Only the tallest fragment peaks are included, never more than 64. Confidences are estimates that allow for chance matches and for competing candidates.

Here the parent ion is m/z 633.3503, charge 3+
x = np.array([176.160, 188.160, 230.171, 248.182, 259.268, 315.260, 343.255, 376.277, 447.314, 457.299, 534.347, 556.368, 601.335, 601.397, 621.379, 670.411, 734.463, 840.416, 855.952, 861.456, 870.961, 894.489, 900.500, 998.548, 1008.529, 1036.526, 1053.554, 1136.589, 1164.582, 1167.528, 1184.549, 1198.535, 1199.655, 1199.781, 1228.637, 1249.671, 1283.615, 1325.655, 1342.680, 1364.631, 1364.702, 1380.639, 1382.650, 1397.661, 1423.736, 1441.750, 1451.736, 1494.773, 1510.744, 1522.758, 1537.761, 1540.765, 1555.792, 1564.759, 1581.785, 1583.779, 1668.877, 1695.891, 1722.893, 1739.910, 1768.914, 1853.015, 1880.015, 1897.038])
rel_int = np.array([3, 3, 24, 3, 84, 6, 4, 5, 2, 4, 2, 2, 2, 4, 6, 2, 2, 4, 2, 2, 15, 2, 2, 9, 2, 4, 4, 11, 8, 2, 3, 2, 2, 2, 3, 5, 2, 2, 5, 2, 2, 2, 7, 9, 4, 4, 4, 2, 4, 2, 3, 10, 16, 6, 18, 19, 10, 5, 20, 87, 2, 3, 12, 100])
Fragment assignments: no ion series assigned
Ranking: not identified
Neutral mass: 1897.029 Da

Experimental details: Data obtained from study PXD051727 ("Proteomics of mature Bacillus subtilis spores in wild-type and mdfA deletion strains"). Organism of origin: Bacillus subtilis PY79. Sample details: strain: PY79; material: mature spores; extract: high pH reversed-phase peptide fraction; fraction: 4. Digestion was done with trypsin. Source instrument: Orbitrap Fusion.